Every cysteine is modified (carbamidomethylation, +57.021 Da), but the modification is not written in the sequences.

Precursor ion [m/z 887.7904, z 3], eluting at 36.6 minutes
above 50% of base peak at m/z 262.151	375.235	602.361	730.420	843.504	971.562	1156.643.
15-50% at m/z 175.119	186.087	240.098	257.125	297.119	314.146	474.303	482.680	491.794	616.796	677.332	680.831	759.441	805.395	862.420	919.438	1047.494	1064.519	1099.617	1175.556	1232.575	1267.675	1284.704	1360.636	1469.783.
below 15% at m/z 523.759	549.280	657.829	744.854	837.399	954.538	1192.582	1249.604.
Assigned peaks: 175.119 is y1 +R, 262.151 is y2 +S, 375.235 is y3 +I, 474.303 is y4 +V, 602.361 is y5 +Q, 730.420 is y6 +Q, 843.504 is y7 +L, 971.562 is y8 +Q, 1099.617 is y9 +Q, 1156.643 is y10 +G, 1284.704 is y11 +Q, 1469.783 is y13 +GQ, 240.098 is b2 +[-17.0265]-QQ, 1064.519 is b9, 1192.582 is b10 +Q, 1249.604 is b11 +G, 954.538 is y8-NH3, 1267.675 is y11-NH3, 919.438 is b8-NH3, 1047.494 is b9-NH3, 523.759 is b9-H2O^2, 1175.556 is b10-NH3, 1232.575 is b11-NH3, 616.796 is b11-NH3^2, 1360.636 is b12-NH3, 744.854 is b13-NH3^2, 186.087 is internal QG, 257.125 is internal QQ, 314.146 is internal QQG
Best candidate: [-17.0265]-QQVRQQGQQQGQQGQQLQQVISR (99%)
Mods: cyclisation to pyroglutamate on the N-terminus
Formula: C108H181N41O38
Precursor mass error: +0.1 ppm
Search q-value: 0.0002
Neutral mass: 2660.349 Da

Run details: Conditions of this sample: organism: Brassica napus; material: rapeseed protein isolate; extract: alkaline extraction, acid precipitation, soluble at pH 7.2, ultrafiltration 3 kDa. Peptides were produced with trypsin as the protease. Instrument used: Orbitrap Exploris 480. Fragmentation used: HCD.